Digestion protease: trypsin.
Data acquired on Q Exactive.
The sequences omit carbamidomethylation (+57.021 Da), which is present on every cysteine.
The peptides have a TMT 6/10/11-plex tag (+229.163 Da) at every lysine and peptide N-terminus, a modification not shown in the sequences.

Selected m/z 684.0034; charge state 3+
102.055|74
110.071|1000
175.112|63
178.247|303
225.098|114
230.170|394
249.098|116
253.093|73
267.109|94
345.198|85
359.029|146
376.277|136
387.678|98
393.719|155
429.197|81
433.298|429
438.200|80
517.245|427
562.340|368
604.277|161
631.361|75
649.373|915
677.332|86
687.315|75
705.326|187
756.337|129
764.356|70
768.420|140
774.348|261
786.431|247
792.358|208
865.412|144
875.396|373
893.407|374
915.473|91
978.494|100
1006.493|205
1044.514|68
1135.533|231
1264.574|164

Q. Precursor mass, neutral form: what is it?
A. It comes to 2048.988 Da, via (m/z − 1.00728) × 3.

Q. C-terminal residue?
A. K (lysine).

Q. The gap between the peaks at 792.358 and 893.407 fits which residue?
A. The interval measures 101.049 and matches threonine (T), residue mass 101.048.

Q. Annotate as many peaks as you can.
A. E immonium at 102.055, H immonium at 110.071, internal HS at 225.098, tag ion at 230.170, internal EH-H2O at 249.098, internal EH at 267.109, b(1) at 345.198, y(1) at 376.277, y(5) 2+ at 393.719, y(2) at 433.298, b(3) at 517.245, y(3) at 562.340, b(4) at 604.277, y(4)-H2O at 631.361, y(4) at 649.373, a(5) at 677.332, b(5)-H2O at 687.315, b(5) at 705.326, y(5)-H2O at 768.420, b(6)-H2O at 774.348, y(5) at 786.431, b(6) at 792.358, a(7) at 865.412, b(7)-H2O at 875.396, b(7) at 893.407, y(6) at 915.473, a(8) at 978.494, b(8) at 1006.493, y(7) at 1044.514, b(9) at 1135.533, b(10) at 1264.574

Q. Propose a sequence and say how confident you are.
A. DGDSTSTLEEHSEGK, 0.99